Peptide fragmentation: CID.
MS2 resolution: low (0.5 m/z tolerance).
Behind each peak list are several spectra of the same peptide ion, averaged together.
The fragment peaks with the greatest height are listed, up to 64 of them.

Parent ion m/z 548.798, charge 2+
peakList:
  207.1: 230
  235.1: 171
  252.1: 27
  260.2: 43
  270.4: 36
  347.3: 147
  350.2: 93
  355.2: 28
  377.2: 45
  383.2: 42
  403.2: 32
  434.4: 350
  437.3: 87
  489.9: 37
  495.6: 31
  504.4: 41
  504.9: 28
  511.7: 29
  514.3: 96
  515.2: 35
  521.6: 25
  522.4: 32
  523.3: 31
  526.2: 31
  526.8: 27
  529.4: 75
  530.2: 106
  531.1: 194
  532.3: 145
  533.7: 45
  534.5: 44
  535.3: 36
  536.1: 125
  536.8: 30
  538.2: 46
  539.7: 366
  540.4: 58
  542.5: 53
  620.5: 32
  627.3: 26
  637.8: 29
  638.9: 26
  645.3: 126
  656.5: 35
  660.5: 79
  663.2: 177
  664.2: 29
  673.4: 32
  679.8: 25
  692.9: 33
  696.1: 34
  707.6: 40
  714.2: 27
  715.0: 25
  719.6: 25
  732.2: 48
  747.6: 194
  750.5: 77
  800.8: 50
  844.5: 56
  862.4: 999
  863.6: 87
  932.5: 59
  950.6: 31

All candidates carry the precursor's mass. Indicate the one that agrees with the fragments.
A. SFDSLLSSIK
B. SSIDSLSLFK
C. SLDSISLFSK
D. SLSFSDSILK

Candidate A, SFDSLLSSIK. Matches (b and y ions) = 13 for A, 5 for B, 5 for C and 4 for D.

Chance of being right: 99%
Fragment annotation: 207.1 a2, 235.1 b2, 260.2 y2, 347.3 y3, 350.2 b3, 434.4 y4, 437.3 b4, 529.4 y5-H2O, 539.7 precursor-H2O++, 645.3 b6-H2O, 660.5 y6, 663.2 b6, 664.2 b6 M+1, 747.6 y7, 750.5 b7, 844.5 y8-H2O, 862.4 y8, 863.6 y8 M+1, 932.5 b9-H2O, 950.6 b9